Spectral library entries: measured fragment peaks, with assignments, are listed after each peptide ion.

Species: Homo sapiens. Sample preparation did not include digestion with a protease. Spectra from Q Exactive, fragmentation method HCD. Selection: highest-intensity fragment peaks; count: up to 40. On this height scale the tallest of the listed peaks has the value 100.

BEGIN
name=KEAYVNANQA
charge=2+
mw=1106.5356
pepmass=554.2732
No.	m/z	rel_int %	assignment
1	84.045	27	imm(E-H2O)
2	84.081	69	imm(K-NH3)
3	86.097	69
4	87.056	25	imm(N)
5	101.071	28	imm(Q)
6	102.055	26	imm(E)
7	104.071	39
8	110.071	76
9	116.071	17
10	129.102	100
11	132.102	32
12	136.076	21	imm(Y)
13	173.092	35
14	199.108	19
15	200.102	20	y2-H2O
16	201.087	59	y2-NH3
17	218.113	17	y2
18	227.102	51
19	231.098	16
20	240.134	28	b2-H2O
21	243.134	21
22	297.120	19
23	358.197	52
24	479.735	17
25	488.239	21
26	492.245	26	b4
27	513.780	22
28	521.786	23
29	522.290	25
30	522.786	24
31	536.271	17
32	544.777	48
33	545.280	66
34	591.313	44	b5
35	625.379	24
36	705.354	47	b6
37	731.369	25
38	749.378	55
39	776.393	29	b7
40	890.433	25	b8
END
Posterior probability: 0.99